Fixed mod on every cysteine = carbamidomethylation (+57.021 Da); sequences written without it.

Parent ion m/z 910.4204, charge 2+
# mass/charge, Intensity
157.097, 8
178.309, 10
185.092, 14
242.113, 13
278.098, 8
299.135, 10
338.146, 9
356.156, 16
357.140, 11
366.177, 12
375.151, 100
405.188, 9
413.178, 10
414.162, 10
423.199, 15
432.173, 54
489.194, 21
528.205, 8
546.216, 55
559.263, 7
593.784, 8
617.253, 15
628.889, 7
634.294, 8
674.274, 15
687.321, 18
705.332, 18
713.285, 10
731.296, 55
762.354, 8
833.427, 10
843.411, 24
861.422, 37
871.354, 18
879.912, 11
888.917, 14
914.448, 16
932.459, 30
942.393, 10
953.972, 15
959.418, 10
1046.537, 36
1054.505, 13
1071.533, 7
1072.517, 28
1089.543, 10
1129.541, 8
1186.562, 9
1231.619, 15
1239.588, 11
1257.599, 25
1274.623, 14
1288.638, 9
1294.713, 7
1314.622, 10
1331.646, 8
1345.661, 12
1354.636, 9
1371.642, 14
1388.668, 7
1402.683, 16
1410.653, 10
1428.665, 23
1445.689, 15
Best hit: no confident match

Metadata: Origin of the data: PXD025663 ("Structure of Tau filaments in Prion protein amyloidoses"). The sample analysed here came from Homo sapiens. Experimental condition: material: frontal cortex; clinical group: Alzheimer disease; extract: sarkosyl-insoluble Tau fraction. Protein digestion was performed with trypsin. Spectra were recorded on Orbitrap Fusion Lumos using HCD fragmentation.